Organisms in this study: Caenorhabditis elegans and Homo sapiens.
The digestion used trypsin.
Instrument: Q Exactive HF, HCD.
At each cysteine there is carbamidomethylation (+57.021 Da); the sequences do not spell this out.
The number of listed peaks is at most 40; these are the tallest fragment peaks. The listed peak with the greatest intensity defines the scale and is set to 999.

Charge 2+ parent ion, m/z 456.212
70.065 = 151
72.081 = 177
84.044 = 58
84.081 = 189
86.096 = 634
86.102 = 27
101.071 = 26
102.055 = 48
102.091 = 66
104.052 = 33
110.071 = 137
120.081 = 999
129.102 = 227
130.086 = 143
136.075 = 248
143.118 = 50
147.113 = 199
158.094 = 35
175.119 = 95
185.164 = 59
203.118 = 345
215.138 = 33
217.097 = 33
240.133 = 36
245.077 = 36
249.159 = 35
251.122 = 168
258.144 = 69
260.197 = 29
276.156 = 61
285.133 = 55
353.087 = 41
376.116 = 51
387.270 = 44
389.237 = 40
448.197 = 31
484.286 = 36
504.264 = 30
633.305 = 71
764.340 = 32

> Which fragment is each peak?
84.04 → immonium E-H2O
84.08 → immonium K-NH3
86.10 → immonium L/I
102.06 → immonium E
104.05 → immonium M
120.08 → immonium F
129.10 → y1-H2O+
130.09 → y1-NH3+
147.11 → y1+
245.08 → int. ED
251.12 → a2+
258.14 → y2-H2O+
276.16 → y2+
376.12 → int. MED
389.24 → y3+
504.26 → y4+
633.31 → y5+
764.34 → y6+

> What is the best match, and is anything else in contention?
FMEDIEK
P(correct): 0.99

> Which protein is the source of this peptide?
Endoribonuclease Dicer (DICER1, Q9UPY3, Homo sapiens), residues 896 to 902.

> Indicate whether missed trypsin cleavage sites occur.
Zero missed sites.

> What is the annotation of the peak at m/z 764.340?
At m/z 764.340: y6+, corresponding to the last 6 residues (MEDIEK), charge 1+.

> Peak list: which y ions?
y1, y2, y3, y4, y5 and y6.